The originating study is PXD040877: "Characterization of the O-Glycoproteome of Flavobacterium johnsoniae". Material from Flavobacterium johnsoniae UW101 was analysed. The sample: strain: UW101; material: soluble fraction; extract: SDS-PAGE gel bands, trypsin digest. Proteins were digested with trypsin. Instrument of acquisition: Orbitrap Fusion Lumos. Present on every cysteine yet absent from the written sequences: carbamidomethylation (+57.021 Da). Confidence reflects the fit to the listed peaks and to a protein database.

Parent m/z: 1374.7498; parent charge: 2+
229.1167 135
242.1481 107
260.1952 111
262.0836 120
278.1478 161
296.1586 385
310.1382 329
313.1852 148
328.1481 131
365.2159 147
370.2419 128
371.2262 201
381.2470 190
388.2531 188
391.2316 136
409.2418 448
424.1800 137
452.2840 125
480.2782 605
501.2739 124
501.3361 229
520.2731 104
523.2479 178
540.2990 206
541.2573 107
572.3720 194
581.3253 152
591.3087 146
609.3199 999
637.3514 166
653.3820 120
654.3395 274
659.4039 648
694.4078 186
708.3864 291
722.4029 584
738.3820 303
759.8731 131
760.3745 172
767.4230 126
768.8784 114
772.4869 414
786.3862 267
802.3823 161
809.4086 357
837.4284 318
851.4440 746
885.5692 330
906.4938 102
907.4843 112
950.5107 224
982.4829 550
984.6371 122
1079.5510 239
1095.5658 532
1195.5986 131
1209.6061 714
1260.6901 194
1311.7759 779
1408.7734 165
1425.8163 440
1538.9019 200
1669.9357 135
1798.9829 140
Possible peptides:
* VEPPTLAEIEMINPETVIISAIQLK (prob. 99%)
Formula: C124H210N28O39S; Calculated mass: 2747.5031 Da; Mass error: -6.6 ppm; Matched intensity: 56%; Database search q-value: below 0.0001; Organism: Flavobacterium johnsoniae; Measured neutral mass: 2747.485 Da; Residues whose order the peaks leave open: V1-E2, P3-L6, P14-T16, L24-K25
Ions assigned:
609.3199 internal PPTLAE
1311.7759 y12
659.4039 y6
480.2782 internal PPTLA
409.2418 internal PPTL
1425.8163 y13
772.4869 y7
296.1586 internal PPT
885.5692 y8
310.1382 internal PET-H2O
837.4284 b8
708.3864 b7
1079.5510 b10
501.3361 y4
950.5107 b9
540.2990 internal PETVI
371.2262 y3-NH3
1538.9019 y14
572.3720 y5
1260.6901 y23 2+
388.2531 y3
637.3514 b6
278.1478 internal PPT-H2O
313.1852 internal AIQ
1798.9829 y16
1669.9357 y15
229.1167 b2
328.1481 internal PET
370.2419 y3-H2O
984.6371 y9
653.3820 internal PETVII
260.1952 y2